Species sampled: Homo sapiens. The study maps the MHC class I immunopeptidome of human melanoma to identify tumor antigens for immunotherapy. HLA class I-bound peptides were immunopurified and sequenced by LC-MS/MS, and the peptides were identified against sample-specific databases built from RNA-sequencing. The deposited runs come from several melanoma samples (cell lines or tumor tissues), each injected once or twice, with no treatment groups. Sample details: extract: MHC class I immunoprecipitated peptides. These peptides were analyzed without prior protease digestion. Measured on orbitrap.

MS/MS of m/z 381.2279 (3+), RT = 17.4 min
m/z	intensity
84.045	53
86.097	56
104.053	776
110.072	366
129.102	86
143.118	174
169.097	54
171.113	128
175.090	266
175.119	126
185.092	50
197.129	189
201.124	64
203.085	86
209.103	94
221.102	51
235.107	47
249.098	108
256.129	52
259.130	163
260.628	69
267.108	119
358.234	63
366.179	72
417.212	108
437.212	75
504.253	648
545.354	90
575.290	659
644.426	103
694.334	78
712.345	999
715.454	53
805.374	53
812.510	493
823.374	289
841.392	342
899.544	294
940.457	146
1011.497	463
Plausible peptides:
1. EISPAVKKNR: 0.99
PTMs: none
Chemical formula: C49H88N16O15
Mass error: +0.3 ppm
Explained intensity: 16%
Bonds covered: 6 of 9
From protein: DNA polymerase epsilon catalytic subunit A (POLE, Q07864)
Position in protein: 169-178
Organism: Homo sapiens
Assignments: y1 175.12, y4 545.35, y5 644.43, y6 715.45, y6 2+ 358.23, y7 812.51, y8 899.54, imm(E-H2O) 84.05, imm(L/I) 86.10